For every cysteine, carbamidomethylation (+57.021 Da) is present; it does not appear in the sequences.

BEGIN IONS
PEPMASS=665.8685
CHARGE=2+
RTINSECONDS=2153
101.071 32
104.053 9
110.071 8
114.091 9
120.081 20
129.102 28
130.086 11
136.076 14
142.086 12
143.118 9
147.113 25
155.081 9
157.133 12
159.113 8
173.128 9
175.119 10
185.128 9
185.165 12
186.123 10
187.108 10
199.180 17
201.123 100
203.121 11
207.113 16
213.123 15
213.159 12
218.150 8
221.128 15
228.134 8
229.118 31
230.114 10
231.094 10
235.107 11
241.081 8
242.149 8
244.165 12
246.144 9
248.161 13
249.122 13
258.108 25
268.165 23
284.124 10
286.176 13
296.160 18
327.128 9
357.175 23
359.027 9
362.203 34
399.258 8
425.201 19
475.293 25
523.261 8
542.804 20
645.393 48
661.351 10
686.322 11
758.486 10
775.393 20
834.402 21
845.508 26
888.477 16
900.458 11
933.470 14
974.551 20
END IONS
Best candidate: DIQESIGIINTK (highly likely, 90%)
Mods: none; Formula: C57H99N15O21; Monoisotopic mass: 1329.7140 Da; Error: +6.3 ppm; Explained intensity: 39%; Cleavages seen: 7 of 11; Precursor neutral mass: 1329.722 Da
Ions assigned:
101.071  imm. Q
129.102  y1-H2O
130.086  y1-NH3
147.113  y1
201.123  a2
229.118  b2
248.161  y2
357.175  b3
362.203  y3
542.804  y10-H2O^2+
645.393  y6
845.508  y8
974.551  y9

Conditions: In terms of species, the sample is from Arabidopsis thaliana. Conditions of this sample: material: anthers; time: flower stage 12-15; genotype: QQS overexpression (35S:QQS-GFP); extract: anti-GFP immunoprecipitation. The protease used was trypsin. The instrument was LTQ, and the fragmentation method was HCD.